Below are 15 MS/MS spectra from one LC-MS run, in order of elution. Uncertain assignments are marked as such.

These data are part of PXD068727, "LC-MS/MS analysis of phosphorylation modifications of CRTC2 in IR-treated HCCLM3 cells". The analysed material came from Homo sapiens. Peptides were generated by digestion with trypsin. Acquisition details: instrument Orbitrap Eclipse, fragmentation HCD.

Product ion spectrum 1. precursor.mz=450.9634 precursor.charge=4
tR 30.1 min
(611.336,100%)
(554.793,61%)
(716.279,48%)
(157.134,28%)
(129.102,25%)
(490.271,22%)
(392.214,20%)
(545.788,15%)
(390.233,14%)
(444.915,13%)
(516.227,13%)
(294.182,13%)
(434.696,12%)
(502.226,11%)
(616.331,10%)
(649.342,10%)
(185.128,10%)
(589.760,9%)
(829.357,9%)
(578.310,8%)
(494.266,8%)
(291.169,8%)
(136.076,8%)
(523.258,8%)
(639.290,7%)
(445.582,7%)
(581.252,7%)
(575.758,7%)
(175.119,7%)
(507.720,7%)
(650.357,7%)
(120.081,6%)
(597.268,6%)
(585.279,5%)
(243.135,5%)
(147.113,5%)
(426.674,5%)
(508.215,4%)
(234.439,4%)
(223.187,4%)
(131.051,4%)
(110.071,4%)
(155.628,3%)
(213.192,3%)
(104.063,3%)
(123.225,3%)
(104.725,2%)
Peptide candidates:
1. KKEDDDHYFVMTGSK selected as M+1 99%
Identified fragments:
110.071 → immonium H
120.081 → immonium F
129.102 → b2 2+
136.076 → immonium Y
147.113 → y1
291.169 → y3
392.214 → y4
434.696 → b7 2+
507.720 → b8-NH3 2+
516.227 → b8 2+
523.258 → y5
581.252 → b9-NH3 2+
589.760 → b9 2+
639.290 → b10 2+

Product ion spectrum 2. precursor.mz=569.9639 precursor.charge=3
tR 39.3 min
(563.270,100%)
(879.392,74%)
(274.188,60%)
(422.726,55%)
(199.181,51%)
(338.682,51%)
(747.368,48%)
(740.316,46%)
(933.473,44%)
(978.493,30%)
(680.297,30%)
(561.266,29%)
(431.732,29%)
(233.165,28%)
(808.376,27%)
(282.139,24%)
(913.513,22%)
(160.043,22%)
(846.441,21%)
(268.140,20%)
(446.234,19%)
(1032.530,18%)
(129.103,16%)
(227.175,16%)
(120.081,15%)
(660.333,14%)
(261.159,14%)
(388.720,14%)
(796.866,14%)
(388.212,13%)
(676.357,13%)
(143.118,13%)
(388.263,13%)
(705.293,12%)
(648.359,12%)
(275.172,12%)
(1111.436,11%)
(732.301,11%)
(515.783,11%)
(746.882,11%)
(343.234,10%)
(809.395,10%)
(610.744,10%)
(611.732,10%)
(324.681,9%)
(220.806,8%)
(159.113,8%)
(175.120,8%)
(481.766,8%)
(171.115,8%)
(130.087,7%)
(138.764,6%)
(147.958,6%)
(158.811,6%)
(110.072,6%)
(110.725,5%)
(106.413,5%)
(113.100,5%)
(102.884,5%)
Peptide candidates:
1. RPDGHIVSVSVN[Deamidated]GDVR 98%
Identified fragments:
110.072 → immonium H
175.120 → y1
274.188 → y2
282.139 → b5 2+
338.682 → b6 2+
388.212 → b7 2+
422.726 → b8-H2O 2+
431.732 → b8 2+
446.234 → y4
515.783 → b10-H2O 2+
561.266 → y5
563.270 → b5
648.359 → a6
660.333 → y6
676.357 → b6
747.368 → y7
846.441 → y8
933.473 → y9
1032.530 → y10

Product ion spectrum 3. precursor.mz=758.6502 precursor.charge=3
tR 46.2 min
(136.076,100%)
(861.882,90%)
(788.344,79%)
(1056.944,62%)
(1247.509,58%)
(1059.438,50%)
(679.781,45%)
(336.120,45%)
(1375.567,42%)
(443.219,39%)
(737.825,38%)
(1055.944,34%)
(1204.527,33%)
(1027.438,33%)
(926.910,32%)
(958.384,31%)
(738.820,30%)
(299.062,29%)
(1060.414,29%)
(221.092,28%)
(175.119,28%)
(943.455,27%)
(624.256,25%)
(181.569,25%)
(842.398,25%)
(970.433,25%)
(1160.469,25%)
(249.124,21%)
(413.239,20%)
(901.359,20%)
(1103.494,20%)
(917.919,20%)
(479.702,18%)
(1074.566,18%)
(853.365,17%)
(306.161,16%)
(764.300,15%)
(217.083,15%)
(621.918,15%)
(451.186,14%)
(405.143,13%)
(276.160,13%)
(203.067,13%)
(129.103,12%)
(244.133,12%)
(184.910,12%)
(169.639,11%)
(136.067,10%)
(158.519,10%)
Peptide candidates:
1. YGDSEFTVQSTTGHC[Cysteinyl]VHMR 90%
Identified fragments:
136.076 → immonium Y
175.119 → y1
203.067 → int. DS
217.083 → int. SE
221.092 → b2
249.124 → int. FT
306.161 → y2
336.120 → b3
405.143 → b4-H2O
443.219 → y3
451.186 → y6 2+
479.702 → y7 2+
624.256 → y10 2+
679.781 → y11-NH3 2+
737.825 → y12 2+
764.300 → y5
788.344 → y13 2+
853.365 → y14-NH3 2+
861.882 → y14 2+
901.359 → y6
958.384 → y7
1027.438 → b9
1055.944 → y18 2+
1059.438 → y8
1160.469 → y9
1247.509 → y10
1375.567 → y11

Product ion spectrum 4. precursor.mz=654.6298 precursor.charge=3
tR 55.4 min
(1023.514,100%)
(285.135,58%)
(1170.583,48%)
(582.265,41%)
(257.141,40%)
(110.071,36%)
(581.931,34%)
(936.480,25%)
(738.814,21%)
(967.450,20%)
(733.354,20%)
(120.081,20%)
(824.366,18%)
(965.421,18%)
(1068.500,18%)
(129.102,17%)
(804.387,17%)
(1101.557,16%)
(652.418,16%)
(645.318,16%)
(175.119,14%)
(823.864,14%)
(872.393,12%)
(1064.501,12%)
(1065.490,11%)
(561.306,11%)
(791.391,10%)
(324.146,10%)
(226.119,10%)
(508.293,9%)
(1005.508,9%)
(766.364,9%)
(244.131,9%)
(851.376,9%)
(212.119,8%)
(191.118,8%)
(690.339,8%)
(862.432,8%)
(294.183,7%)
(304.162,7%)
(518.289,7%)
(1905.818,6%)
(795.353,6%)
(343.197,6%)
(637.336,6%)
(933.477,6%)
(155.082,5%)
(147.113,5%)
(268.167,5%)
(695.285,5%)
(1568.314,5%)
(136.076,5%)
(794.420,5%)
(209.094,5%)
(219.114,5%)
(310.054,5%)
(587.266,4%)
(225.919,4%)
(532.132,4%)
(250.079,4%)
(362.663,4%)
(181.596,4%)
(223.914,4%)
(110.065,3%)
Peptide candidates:
1. FAPGLSC[Cysteinyl]VTYAGDKEER 85%
Identified fragments:
120.081 → immonium F
136.076 → immonium Y
175.119 → y1
191.118 → a2
219.114 → b2
226.119 → int. APG
268.167 → int. PGL
304.162 → y2
561.306 → y4
581.931 → y15 3+
582.265 → y15 3+ M+1
733.354 → y6
738.814 → y12 2+
795.353 → y13 2+
804.387 → y7
823.864 → y14 2+
824.366 → y14 2+ M+1
872.393 → y15 2+
967.450 → y8
1068.500 → y9

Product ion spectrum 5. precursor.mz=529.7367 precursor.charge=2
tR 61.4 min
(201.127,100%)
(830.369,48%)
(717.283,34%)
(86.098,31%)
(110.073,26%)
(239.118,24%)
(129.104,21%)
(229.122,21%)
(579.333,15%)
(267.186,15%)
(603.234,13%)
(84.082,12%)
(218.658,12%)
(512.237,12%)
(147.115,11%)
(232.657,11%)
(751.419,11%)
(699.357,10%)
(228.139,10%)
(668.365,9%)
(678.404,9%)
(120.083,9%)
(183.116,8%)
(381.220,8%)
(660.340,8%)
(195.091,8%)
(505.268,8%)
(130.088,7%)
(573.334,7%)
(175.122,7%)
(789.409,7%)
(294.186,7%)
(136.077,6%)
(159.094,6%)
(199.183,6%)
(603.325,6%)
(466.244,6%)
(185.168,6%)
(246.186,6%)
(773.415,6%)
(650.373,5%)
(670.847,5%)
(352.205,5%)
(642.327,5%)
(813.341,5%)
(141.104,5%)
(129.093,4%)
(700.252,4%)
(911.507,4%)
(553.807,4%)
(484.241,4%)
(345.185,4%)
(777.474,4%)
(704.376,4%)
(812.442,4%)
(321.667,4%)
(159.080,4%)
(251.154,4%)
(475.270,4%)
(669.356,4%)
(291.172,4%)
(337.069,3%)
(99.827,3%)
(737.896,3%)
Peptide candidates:
1. DLLNC[Cysteinyl]SFK 90%
Identified fragments:
84.082 → immonium K-NH3
86.098 → immonium L/I
120.083 → immonium F
129.104 → y1-H2O
130.088 → y1-NH3
147.115 → y1
201.127 → a2
228.139 → int. LN
229.122 → b2
294.186 → y2
337.069 → int. NC[Cysteinyl]
381.220 → y3
603.234 → y4
700.252 → y5-NH3
717.283 → y5
813.341 → y6-NH3
830.369 → y6

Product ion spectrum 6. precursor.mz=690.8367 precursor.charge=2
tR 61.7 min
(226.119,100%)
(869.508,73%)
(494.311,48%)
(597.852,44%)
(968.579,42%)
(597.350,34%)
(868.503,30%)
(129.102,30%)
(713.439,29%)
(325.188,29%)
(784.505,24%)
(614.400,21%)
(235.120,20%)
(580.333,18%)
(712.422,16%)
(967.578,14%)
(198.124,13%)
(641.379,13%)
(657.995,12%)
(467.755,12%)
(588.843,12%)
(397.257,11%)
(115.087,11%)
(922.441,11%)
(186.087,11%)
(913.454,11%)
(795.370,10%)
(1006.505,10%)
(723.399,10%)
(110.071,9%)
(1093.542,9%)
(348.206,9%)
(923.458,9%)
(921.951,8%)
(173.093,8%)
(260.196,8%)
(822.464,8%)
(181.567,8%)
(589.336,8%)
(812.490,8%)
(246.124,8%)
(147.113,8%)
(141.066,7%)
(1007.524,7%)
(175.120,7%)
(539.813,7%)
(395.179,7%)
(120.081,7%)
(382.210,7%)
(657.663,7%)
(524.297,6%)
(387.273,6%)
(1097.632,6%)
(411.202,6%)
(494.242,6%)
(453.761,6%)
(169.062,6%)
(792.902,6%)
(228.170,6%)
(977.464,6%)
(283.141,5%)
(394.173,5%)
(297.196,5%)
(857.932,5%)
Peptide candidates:
1. EASSC[Cysteinyl]AVNLVLR 40%
Identified fragments:
173.093 → a2
175.120 → y1
387.273 → y3
614.400 → y5
784.505 → y7
1093.542 → y9

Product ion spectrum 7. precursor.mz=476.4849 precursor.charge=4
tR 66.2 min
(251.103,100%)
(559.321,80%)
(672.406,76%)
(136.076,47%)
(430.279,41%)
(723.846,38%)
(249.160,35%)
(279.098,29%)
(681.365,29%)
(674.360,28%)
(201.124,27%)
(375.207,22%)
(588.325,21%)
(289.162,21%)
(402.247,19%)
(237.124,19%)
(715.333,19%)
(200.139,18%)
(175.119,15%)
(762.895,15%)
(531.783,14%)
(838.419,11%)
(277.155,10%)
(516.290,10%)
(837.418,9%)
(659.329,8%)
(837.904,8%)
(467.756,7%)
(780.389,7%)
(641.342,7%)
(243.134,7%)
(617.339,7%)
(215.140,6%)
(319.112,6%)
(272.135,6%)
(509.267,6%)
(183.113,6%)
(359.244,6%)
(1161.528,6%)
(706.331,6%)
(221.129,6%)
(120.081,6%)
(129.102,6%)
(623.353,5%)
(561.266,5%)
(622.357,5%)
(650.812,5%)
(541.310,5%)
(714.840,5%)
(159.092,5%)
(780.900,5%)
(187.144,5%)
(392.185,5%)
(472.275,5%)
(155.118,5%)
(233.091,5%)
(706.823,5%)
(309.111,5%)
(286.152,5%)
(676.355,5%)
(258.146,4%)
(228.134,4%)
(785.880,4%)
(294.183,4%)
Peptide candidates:
1. AGVAEAEGEAC[Carbamidomethyl]AAREAALR selected as M+1 85%
Identified fragments:
175.119 → y1
200.139 → a3
228.134 → b3
359.244 → y3
430.279 → y4
509.267 → y9 2+
541.310 → y5-H2O
559.321 → y5
837.904 → y16 2+

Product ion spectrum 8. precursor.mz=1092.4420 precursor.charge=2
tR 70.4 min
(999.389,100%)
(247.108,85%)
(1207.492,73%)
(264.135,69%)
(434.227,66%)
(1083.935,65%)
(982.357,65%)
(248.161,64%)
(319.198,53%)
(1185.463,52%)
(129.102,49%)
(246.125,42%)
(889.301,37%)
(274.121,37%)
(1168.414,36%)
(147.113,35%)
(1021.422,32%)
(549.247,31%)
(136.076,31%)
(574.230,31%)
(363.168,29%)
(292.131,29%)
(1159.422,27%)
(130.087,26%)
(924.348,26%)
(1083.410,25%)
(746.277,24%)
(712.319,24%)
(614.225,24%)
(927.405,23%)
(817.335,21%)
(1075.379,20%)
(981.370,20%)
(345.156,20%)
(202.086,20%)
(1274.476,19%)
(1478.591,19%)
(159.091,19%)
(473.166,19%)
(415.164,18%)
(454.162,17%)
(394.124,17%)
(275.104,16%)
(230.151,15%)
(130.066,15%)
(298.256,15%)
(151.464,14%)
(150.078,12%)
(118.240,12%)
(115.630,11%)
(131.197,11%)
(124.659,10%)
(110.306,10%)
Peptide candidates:
1. QYANDNGVDGEWTYDDATK and a sodium ion in place of a proton (+21.982 Da), position not fixed by the fragments 90%
Identified fragments:
129.102 → y1-H2O
130.087 → y1-NH3
136.076 → immonium Y
147.113 → y1
159.091 → immonium W
230.151 → y2-H2O
248.161 → y2
264.135 → a2
274.121 → b2-H2O
275.104 → b2-NH3
292.131 → b2
319.198 → y3
345.156 → b3-H2O
363.168 → b3
394.124 → int. YDD
434.227 → y4
574.230 → b5-H2O
712.319 → y6
746.277 → b7-NH3
1083.935 → prec-NH3 2+
1168.414 → b11-NH3
1207.492 → y10

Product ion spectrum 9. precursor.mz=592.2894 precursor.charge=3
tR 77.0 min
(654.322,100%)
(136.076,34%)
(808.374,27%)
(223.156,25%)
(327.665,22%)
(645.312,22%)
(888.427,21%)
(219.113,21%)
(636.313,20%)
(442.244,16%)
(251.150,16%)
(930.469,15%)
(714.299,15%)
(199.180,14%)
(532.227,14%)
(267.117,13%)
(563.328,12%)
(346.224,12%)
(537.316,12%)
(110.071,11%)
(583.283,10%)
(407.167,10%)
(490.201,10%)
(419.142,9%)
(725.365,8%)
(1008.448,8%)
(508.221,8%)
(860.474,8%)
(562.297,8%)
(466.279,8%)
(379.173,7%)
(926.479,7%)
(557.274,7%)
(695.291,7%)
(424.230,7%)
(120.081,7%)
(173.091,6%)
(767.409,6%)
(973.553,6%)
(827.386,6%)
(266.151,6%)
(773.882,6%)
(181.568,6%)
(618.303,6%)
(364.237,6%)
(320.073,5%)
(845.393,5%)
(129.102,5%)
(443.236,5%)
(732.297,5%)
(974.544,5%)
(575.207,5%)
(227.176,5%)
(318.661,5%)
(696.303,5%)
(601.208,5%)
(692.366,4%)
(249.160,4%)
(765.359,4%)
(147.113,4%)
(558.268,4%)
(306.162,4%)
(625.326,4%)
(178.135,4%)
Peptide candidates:
1. EAPC[Cysteinyl]VLIYIPDGHTK 85%
Identified fragments:
110.071 → immonium H
129.102 → y1-H2O
136.076 → immonium Y
147.113 → y1
173.091 → a2
199.180 → int. LI-CO
227.176 → int. LI
318.661 → y6-H2O 2+
320.073 → int. PC[Cysteinyl]
327.665 → y6 2+
407.167 → int. PDGH
419.142 → int. PC[Cysteinyl]V
424.230 → y4-H2O
442.244 → y4
532.227 → int. PC[Cysteinyl]VL
557.274 → y5
601.208 → b5-H2O
636.313 → y6-H2O
645.312 → int. PC[Cysteinyl]VLI
654.322 → y6
714.299 → b6-H2O
732.297 → b6
767.409 → y7
808.374 → int. PC[Cysteinyl]VLIY
827.386 → b7-H2O
845.393 → b7
930.469 → y8
1008.448 → b8

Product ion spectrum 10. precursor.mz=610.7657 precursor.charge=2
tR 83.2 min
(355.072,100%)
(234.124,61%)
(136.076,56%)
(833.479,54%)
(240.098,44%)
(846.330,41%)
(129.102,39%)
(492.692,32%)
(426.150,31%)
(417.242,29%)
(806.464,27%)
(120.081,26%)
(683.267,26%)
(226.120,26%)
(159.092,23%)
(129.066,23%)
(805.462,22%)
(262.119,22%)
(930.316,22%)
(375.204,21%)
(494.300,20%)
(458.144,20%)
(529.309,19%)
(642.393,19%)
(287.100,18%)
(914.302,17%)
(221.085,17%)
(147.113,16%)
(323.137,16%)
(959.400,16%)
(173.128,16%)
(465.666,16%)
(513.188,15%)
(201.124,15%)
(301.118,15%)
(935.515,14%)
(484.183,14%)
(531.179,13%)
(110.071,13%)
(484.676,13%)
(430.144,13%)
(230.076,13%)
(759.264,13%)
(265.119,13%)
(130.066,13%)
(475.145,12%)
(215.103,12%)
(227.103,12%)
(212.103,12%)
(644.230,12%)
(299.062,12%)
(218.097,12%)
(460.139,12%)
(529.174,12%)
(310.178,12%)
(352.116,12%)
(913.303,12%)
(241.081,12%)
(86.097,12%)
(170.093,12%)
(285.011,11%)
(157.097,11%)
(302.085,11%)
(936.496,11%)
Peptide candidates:
1. NFLYAWC[Cysteinyl]GK 50%
Identified fragments:
86.097 → immonium L/I
120.081 → immonium F
129.102 → y1-H2O
136.076 → immonium Y
147.113 → y1
159.092 → immonium W
234.124 → a2
262.119 → b2
375.204 → b3
426.150 → y3
683.267 → y5
846.330 → y6

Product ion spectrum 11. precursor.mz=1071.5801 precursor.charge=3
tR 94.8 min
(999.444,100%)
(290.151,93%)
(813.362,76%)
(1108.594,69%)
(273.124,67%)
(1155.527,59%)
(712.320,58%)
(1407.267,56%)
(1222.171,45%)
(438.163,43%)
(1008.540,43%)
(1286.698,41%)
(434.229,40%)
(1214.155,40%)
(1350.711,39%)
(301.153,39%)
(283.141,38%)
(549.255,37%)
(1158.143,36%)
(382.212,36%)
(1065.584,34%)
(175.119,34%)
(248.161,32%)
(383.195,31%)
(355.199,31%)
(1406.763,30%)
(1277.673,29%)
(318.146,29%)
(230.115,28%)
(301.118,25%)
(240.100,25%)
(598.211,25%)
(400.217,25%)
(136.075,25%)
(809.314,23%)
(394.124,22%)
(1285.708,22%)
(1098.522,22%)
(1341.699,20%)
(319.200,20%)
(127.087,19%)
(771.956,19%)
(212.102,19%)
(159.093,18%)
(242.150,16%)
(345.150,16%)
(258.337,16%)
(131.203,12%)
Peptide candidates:
1. QTAVLQQ[Deamidated]QVTVNTEELKGTEVQLTELRR 75%
2. QTAVLQQQ[Deamidated]VTVNTEELKGTEVQLTELRR 5%
The doubt is over which residue is modified.
Identified fragments, assuming the first:
175.119 → y1
212.102 → b2-H2O
230.115 → b2
283.141 → b3-H2O
301.153 → b3
382.212 → b4-H2O
383.195 → b4-NH3
400.217 → b4
771.956 → y13 2+
1008.540 → y17 2+
1065.584 → prec-H2O 3+
1108.594 → y19 2+
1158.143 → y20 2+
1222.171 → y21 2+
1277.673 → y22-H2O 2+
1286.698 → y22 2+
1341.699 → y23-H2O 2+
1350.711 → y23 2+
1407.267 → y24 2+

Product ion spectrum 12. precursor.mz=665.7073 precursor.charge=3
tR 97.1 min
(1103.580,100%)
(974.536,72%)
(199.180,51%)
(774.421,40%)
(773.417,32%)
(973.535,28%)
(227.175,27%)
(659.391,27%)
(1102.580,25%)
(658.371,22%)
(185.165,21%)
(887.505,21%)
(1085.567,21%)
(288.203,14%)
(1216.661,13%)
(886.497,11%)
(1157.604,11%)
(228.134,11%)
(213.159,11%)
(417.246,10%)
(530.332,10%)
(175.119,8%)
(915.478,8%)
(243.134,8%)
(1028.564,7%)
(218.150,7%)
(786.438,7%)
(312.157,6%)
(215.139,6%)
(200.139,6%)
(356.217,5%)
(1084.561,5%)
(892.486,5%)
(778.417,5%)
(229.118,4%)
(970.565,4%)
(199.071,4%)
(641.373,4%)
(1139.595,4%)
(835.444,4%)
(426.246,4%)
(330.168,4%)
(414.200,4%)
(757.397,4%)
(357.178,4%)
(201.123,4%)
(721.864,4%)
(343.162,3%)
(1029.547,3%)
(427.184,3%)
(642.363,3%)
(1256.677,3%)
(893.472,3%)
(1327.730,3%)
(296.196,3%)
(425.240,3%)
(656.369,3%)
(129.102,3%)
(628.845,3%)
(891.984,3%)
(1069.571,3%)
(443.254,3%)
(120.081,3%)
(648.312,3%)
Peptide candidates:
1. KQHAAELHLGDFLVFLR selected as M+1 55%
Identified fragments:
120.081 → b2-H2O 2+
175.119 → y1
288.203 → y2
648.312 → b6-NH3
778.417 → b7
892.486 → y7-NH3
915.478 → b8
1028.564 → b9
1085.567 → b10

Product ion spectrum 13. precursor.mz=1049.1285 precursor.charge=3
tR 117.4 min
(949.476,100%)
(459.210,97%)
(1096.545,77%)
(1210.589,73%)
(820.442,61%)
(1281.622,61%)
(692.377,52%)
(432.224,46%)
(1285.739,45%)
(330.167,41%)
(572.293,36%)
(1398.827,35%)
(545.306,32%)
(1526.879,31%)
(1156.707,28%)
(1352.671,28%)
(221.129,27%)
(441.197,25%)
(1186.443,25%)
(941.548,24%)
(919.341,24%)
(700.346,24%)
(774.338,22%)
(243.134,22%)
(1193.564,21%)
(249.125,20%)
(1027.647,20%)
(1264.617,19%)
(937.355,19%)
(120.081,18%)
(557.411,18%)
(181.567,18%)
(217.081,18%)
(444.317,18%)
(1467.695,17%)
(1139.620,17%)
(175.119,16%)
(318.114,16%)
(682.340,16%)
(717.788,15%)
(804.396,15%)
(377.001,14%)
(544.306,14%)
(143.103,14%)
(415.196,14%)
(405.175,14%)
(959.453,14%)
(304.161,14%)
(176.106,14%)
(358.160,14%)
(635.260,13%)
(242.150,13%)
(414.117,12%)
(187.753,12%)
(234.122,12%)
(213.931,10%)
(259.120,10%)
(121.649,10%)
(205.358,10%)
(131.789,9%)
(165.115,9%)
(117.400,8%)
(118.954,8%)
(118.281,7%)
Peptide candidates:
1. FTLDC[Cysteinyl]THPVEDGIMDAANFEQFLQER 80%
Identified fragments:
120.081 → immonium F
175.119 → y1
221.129 → a2
242.150 → int. LQ
249.125 → b2
304.161 → y2
318.114 → int. MDA
330.167 → int. TLD
405.175 → int. FEQ
415.196 → y3-NH3
432.224 → y3
441.197 → int. PVED
545.306 → y4
692.377 → y5
717.788 → b12 2+
774.338 → b13 2+
820.442 → y6
919.341 → b7-H2O
937.355 → b7
949.476 → y7
1096.545 → y8
1193.564 → y9-NH3
1210.589 → y9
1264.617 → y10-NH3
1281.622 → y10
1352.671 → y11
1467.695 → y12

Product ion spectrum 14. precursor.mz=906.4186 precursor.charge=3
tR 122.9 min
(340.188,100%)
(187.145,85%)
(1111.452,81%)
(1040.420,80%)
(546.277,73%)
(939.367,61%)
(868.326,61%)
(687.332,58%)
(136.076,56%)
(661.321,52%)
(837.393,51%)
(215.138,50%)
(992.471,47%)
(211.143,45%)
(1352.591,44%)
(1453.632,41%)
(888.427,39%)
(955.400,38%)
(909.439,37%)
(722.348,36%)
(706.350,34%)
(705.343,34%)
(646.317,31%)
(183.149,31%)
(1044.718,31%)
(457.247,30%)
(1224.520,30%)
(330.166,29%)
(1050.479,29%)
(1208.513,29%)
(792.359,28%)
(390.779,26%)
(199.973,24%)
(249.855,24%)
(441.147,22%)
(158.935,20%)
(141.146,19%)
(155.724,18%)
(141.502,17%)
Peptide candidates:
1. TIYDIAWC[Carbamidomethyl]QLTGALATAC[Cysteinyl]GDDAIR 40%
Identified fragments:
136.076 → immonium Y
187.145 → a2
215.138 → b2
457.247 → y4-NH3
646.317 → y6
868.326 → y7
939.367 → y8
1040.420 → y9
1111.452 → y10
1224.520 → y11
1352.591 → y13
1453.632 → y14

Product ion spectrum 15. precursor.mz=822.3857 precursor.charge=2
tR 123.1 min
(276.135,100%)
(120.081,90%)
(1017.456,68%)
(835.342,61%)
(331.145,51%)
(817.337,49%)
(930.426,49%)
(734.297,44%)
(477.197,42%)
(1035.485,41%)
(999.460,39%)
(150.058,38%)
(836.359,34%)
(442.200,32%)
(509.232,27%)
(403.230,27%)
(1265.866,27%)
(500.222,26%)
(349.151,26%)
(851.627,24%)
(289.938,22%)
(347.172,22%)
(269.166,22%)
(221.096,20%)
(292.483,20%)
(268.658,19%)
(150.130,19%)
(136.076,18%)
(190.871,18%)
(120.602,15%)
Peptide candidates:
1. DPYTEQTISLFQAM 90%
Identified fragments:
120.081 → immonium F
136.076 → immonium Y
150.058 → y1
221.096 → y2
276.135 → int. FQ
331.145 → y3-H2O
347.172 → int. FQA
349.151 → y3
477.197 → b4
734.297 → b6
817.337 → b7-H2O
835.342 → b7
930.426 → b8-H2O
1017.456 → b9-H2O